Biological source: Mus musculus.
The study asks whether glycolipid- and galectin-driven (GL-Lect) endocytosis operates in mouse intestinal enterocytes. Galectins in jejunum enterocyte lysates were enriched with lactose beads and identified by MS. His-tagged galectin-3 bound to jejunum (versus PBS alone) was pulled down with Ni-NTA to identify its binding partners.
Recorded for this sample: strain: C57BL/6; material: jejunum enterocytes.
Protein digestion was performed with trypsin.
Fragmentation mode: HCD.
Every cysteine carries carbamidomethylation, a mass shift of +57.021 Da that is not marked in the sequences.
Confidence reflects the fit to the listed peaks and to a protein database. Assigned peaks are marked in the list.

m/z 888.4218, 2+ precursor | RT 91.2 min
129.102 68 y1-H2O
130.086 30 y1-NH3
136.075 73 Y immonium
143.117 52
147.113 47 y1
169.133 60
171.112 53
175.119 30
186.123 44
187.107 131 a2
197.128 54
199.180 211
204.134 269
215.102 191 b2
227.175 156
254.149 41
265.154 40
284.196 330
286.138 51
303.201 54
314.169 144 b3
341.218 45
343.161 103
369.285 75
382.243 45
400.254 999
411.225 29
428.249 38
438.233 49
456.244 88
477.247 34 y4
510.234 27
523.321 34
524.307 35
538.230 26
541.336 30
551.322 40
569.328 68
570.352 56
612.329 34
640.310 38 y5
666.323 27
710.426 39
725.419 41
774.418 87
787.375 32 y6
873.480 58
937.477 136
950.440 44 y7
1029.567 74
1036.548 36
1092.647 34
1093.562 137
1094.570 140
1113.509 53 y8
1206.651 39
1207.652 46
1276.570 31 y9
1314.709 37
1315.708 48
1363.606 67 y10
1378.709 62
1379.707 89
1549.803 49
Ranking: {"DVVVSYYYFYQMAK": "secure"}
Formula: C86H118N16O23S; Calculated mass: 1774.8276 Da; Mass error: +0.8 ppm; Intensity explained: 18%; Bond coverage: 10 of 13; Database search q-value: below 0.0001; Source protein: Sulfotransferase 1 family member D1 (Sult1d1, Q3UZZ6); Observed mass: 1774.829 Da; Residues whose order the peaks leave open: D1-V2, Q11-A13
Likely interfering peptide: ILGLGDLGVYGM(+15.99)GIPVGK (2+, m/z 887.99): y2 at 204.134, b2 at 227.175, b3 at 284.196, y3 at 303.201, y4 at 400.254, b6 at 569.328, y8 at 774.418, y9 at 937.477, y10 at 1036.548, y11 at 1093.562, y12 at 1206.651